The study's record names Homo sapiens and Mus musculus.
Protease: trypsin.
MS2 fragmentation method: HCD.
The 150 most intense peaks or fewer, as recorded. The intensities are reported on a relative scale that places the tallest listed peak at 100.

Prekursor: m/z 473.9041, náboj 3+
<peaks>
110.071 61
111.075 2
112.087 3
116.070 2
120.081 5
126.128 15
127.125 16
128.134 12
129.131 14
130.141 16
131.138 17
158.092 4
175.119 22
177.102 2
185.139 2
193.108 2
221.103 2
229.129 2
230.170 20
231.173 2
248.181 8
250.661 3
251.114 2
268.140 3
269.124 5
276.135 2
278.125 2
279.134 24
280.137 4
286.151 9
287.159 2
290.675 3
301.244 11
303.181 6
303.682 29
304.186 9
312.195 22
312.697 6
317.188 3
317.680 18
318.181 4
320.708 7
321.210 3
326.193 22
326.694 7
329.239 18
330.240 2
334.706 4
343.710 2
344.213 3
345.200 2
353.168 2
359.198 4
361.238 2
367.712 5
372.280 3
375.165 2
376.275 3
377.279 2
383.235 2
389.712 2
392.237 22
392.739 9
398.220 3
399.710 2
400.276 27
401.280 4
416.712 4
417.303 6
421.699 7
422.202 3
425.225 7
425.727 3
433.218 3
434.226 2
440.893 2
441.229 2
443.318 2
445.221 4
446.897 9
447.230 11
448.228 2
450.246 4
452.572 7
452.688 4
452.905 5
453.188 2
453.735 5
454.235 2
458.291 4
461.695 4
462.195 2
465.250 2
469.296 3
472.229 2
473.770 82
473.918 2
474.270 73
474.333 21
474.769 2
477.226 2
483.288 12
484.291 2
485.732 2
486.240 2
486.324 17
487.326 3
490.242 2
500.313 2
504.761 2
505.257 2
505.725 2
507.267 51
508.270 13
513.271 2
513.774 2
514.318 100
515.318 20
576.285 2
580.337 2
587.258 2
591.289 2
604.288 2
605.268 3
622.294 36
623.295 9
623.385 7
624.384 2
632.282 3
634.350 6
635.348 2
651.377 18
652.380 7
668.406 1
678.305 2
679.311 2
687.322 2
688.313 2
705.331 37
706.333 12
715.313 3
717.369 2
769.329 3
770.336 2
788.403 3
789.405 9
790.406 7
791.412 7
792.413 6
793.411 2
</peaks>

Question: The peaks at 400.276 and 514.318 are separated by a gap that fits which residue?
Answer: The difference is 114.042, which corresponds to asparagine (N), residue mass 114.043.

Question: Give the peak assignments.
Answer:
- 110.07: imm(H)
- 111.08: imm(H) iso1
- 112.09: imm(R-NH3)
- 120.08: imm(F)
- 126.13: tag reporter
- 127.13: tag reporter
- 128.13: tag reporter
- 129.13: tag reporter
- 130.14: tag reporter
- 131.14: tag reporter
- 158.09: y1-NH3+
- 175.12: y1+
- 230.17: tag ion
- 231.17: tag ion iso1
- 276.14: int. FQ
- 286.15: y2-NH3+
- 301.24: a1+
- 303.18: y2+
- 317.19: b4-H2O++
- 317.68: b4-NH3++
- 318.18: b4-NH3++ iso1
- 326.19: b4++
- 326.69: b4++ iso1
- 329.24: b1+
- 330.24: b1+ iso1
- 372.28: a2+
- 399.71: b5++
- 400.28: b2+
- 401.28: b2+ iso1
- 433.22: y3-NH3+
- 434.23: y3-NH3+ iso1
- 450.25: y3+
- 452.57: parent-CH4SO+++
- 452.91: parent-CH4SO+++ iso1
- 477.23: b7-NH3++
- 485.73: b7++
- 486.32: a3+
- 487.33: a3+ iso1
- 490.24: y4-NH3+
- 507.27: y4+
- 508.27: y4+ iso1
- 514.32: b3+
- 515.32: b3+ iso1
- 604.29: y5-H2O+
- 605.27: y5-NH3+
- 622.29: y5+
- 623.30: y5+ iso1
- 623.39: a4+
- 624.38: a4+ iso1
- 634.35: b4-NH3+
- 635.35: b4-NH3+ iso1
- 651.38: b4+
- 652.38: b4+ iso1
- 705.33: y6-CH4SO+
- 706.33: y6-CH4SO+ iso1
- 769.33: y6+
- 770.34: y6+ iso1

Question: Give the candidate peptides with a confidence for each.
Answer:
1. [TMT6plex]-VANHM[Oxidation]DGFQR | 99%

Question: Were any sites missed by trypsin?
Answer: There are none.